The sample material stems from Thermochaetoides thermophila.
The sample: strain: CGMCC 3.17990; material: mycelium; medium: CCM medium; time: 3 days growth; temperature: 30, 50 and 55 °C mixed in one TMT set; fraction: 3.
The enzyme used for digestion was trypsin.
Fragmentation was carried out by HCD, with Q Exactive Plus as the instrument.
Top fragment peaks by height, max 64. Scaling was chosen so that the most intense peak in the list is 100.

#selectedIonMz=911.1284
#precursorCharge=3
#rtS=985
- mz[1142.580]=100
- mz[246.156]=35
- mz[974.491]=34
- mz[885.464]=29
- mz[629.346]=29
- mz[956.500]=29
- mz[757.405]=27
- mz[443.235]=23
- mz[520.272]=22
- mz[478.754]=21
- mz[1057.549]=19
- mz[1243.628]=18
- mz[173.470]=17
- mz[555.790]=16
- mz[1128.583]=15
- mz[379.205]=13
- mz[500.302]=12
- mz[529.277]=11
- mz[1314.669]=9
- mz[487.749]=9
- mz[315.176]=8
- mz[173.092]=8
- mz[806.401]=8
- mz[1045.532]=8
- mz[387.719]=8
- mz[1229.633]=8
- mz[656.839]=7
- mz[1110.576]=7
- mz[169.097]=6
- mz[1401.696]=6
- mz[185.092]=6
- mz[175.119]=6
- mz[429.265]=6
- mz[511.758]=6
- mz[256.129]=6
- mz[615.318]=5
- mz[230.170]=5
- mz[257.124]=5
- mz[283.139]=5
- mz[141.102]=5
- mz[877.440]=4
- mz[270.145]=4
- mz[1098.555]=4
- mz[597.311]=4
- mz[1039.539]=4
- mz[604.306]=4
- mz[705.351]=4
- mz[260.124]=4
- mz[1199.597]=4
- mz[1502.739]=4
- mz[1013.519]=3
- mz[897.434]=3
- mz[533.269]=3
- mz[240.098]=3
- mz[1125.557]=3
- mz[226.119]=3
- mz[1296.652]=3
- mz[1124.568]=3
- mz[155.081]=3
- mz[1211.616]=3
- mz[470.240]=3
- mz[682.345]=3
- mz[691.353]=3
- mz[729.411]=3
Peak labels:
  175.12 y1
  246.16 y2
  533.27 y5
  604.31 y6
  705.35 y7
  806.40 y8
  877.44 y9
  974.49 y10
  487.75 y10 2+
  1045.53 y11
  1142.58 y12
  1243.63 y13
  1314.67 y14
  1401.70 y15
  1502.74 y16
  429.27 b2
  500.30 b3
  629.35 b4
  757.41 b5
  885.46 b6
  956.50 b7
  1057.55 b8
  1128.58 b9
  1229.63 b10
  1124.57 y12-H2O
  1125.56 y12-NH3
  1296.65 y14-H2O
  1039.54 b8-H2O
  1110.58 b9-H2O
  1211.62 b10-H2O
  729.41 a5
  141.10 int PA-CO
  155.08 int AT-H2O
  169.10 int PA
  173.09 int AT
  257.12 int QQ
  260.12 int TSA
  270.15 int ATP
  230.17 intact tag
Suggested sequence: (+229.16)-AQAEQQATATTSATPAPATTATADAR (confident)
Formula: C109[13C]4H188N33[15N]O44
Error: +0.4 ppm
Matched intensity: 70%
Backbone bonds with an ion: 22 of 25
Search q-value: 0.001
Species: Chaetomium thermophilum
Precursor neutral mass: 2730.363 Da